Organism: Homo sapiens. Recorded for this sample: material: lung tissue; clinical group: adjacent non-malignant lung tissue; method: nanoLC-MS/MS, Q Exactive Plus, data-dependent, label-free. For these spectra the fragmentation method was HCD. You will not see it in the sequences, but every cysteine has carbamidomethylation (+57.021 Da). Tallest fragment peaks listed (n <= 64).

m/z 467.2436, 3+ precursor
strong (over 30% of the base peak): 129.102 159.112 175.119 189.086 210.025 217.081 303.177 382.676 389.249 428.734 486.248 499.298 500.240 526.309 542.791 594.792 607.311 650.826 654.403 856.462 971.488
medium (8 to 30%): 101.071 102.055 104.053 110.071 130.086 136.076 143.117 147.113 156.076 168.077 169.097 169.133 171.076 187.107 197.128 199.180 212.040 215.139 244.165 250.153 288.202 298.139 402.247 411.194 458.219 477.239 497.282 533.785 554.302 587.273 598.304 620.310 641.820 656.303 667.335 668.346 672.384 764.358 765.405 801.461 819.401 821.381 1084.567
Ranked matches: {"VSELDSDKHTIR": 0.99}
PTMs: none | Molecular formula: C58H98N18O22 | Monoisotopic mass: 1398.7103 Da | Share of listed intensity explained: 53% | Bond coverage: 10 of 11 | Observed mass: 1398.709 Da | Order taken from the database: S6-D7
Marked peaks:
| m/z | ion |
|---|---|
| 102.055 | imm. E |
| 110.071 | imm. H |
| 159.112 | a2 |
| 169.097 | b2-H2O |
| 175.119 | y1 |
| 187.107 | b2 |
| 189.086 | int. SE-CO |
| 197.128 | int. TI-H2O |
| 215.139 | int. TI |
| 217.081 | int. SE |
| 288.202 | y2 |
| 298.139 | b3-H2O |
| 389.249 | y3 |
| 428.734 | y7++ |
| 477.239 | y8-H2O++ |
| 486.248 | y8++ |
| 526.309 | y4 |
| 533.785 | y9-H2O++ |
| 542.791 | y9++ |
| 598.304 | y10-H2O++ |
| 607.311 | y10++ |
| 641.820 | y11-H2O++ |
| 650.826 | y11++ |
| 654.403 | y5 |
| 856.462 | y7 |
| 971.488 | y8 |
| 1084.567 | y9 |